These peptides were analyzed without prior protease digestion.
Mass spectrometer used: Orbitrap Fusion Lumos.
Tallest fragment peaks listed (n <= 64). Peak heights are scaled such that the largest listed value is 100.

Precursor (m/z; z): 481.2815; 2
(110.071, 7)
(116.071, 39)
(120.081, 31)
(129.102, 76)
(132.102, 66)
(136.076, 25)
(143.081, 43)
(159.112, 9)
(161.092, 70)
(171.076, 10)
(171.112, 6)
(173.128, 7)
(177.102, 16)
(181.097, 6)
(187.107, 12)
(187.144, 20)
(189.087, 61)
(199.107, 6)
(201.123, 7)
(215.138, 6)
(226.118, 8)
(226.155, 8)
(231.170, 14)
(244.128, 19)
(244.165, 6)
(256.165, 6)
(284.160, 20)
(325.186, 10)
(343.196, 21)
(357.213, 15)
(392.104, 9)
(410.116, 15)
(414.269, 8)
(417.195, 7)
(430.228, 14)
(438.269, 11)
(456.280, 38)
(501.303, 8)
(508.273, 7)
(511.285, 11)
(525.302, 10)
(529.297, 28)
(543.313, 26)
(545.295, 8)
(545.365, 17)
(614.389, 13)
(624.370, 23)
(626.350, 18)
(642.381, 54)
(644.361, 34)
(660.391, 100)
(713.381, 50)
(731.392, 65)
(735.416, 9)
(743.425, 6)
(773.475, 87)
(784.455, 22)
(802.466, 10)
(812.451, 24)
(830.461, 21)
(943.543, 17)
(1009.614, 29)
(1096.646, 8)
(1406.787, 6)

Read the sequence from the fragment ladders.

Precursor m/z 481.2815 at 2+ works out to 960.548 Da neutral mass.

In the y series, reading runs from the C-terminus and begins at water plus a proton (19.018):
y1 132.102: +113.084 = L/I
y2 231.170: +99.068 = V
y ion 545.365: +314.195 = a gap of unknown composition
y ion 660.391: +115.026 = D
y ion 773.475: +113.084 = L/I
Mass difference, last y ion to MH+: 188.08 = a gap (could be G + M, or S + T, in either order)

Start at 1.007 (a proton) and follow the b series from the N-terminus:
b2 189.087: +188.080 = a gap (could be G + M, or S + T, in either order)
b4 417.195: +228.108 = a gap (could be D + L/I, or E + V, or M + P, in either order)
b5 545.295: +128.100 = K
b6 644.361: +99.066 = V
b7 731.392: +87.031 = S
b8 830.461: +99.069 = V
From the final b ion to the full peptide (MH+, water subtracted): 113.08 = L/I

From these steps alone: <gap 188.080>LDKVSVL. I and L are not distinguished.

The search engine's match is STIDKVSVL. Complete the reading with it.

ST accounts for the 188.080 gap (calc. 188.080).
Total: 960.549 Da calculated, 960.548 Da from the precursor.

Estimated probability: 99%
Assignments:
660.39	y6
773.48	y7
161.09	a2
132.10	y1
731.39	b7
189.09	b2
642.38	y6-H2O
713.38	b7-H2O
456.28	internal IDKV
644.36	b6
812.45	b8-H2O
830.46	b8
343.20	internal DKV
187.14	internal TI-CO
284.16	b3-H2O
244.13	internal DK
626.35	b6-H2O
545.37	y5
357.21	internal IDK
231.17	y2
430.23	internal DKVS
187.11	internal VS
802.47	a8
171.08	b2-H2O
159.11	internal VS-CO
414.27	internal KVSV
545.30	b5
417.20	b4
215.14	internal TI